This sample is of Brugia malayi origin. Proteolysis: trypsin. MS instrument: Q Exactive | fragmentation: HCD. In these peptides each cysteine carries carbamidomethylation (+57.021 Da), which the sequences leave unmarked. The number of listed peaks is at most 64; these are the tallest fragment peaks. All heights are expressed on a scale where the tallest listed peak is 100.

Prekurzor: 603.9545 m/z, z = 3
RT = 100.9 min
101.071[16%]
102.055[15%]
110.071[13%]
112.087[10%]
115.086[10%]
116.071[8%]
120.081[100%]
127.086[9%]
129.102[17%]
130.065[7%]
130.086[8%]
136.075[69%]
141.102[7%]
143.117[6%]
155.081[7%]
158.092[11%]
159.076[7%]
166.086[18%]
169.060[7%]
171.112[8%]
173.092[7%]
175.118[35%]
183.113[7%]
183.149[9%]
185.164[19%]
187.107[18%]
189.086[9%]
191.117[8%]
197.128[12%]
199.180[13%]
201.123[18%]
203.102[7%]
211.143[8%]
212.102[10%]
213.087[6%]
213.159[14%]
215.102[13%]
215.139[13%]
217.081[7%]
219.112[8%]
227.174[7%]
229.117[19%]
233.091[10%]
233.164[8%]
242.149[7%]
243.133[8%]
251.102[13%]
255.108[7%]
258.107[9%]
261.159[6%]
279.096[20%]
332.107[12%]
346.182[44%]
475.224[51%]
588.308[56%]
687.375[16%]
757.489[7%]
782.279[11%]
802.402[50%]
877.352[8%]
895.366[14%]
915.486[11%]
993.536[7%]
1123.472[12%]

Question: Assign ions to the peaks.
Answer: 175.12 = y1 +R, 346.18 = y3 +GN, 475.22 = y4 +E, 588.31 = y5 +I, 687.38 = y6 +V, 802.40 = y7 +D, 915.49 = y8 +I, 279.10 = b2 +YD, 782.28 = b7, 895.37 = b8 +L, 1123.47 = b10 +ID, 158.09 = y1-NH3, 877.35 = b8-H2O, 251.10 = a2, 155.08 = int(AT-H2O), 173.09 = int(AT), 185.16 = int(VI-CO), 187.11 = int(DV-CO), 189.09 = int(TS), 199.18 = int(LI-CO), 201.12 = int(DL-CO), 213.16 = int(VI), 215.10 = int(DV), 215.14 = int(IE-CO), 217.08 = int(SE), 227.17 = int(LI), 229.12 = int(DL), 243.13 = int(IE), 332.11 = int(SED), 102.06 = immonium E, 112.09 = immonium R-NH3, 136.08 = immonium Y

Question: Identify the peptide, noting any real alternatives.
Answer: YDATSEDLIDVIEGNR
Certainty: near certain, 99%
Other candidates: nothing close

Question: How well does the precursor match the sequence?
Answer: Calc. m/z 603.9549, error -0.6 ppm.

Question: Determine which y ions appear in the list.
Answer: y1, y3, y4, y5, y6, y7 and y8.

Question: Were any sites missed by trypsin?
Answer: Missed sites: 0.

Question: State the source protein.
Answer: Bm13853 (Bm13853, A0A1P6BIZ8), residues 180 to 195.